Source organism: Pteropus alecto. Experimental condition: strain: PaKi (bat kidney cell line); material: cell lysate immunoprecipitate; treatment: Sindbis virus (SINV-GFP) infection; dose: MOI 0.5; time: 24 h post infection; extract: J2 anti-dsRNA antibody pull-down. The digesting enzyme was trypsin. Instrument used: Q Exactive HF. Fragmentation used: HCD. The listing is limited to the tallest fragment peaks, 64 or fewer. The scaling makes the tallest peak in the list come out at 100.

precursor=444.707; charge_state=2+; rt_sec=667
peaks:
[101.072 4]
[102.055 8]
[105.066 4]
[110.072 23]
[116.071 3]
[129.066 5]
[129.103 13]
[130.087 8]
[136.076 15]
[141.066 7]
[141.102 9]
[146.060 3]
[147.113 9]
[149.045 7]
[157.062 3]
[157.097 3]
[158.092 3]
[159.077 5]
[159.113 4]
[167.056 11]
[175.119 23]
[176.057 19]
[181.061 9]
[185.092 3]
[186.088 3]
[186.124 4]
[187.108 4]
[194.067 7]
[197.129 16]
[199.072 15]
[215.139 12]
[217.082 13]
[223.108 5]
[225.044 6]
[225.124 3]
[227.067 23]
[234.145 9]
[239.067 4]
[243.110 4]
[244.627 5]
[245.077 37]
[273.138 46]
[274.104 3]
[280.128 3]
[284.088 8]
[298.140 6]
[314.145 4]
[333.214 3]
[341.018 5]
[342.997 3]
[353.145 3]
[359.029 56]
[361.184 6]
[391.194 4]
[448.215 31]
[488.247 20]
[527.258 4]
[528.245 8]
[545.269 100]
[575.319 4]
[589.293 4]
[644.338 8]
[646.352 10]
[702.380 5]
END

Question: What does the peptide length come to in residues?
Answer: Its length is 7 residues.

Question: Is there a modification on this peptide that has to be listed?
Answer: Yes; carbamidomethylation on E6.

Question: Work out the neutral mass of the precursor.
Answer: Applying (m/z − 1.00728) × 2 yields 887.399 Da.

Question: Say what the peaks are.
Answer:
y1 +R: 175.119
y2 +E(+57.02): 361.184
y3 +S: 448.215
y4 +P: 545.269
y4++: 273.138
y5 +V: 644.338
b2 +ED: 245.077
y1-NH3: 158.092
y4-H2O: 527.258
y4-NH3: 528.245
b2-H2O: 227.067
a1: 102.055
a2: 217.082
int. PS-CO: 157.097
int. PS: 185.092
int. VP: 197.129
int. SE(+57.02): 274.104

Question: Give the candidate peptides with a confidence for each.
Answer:
1. EDVPSE(+57.02)R (prob. 0.90)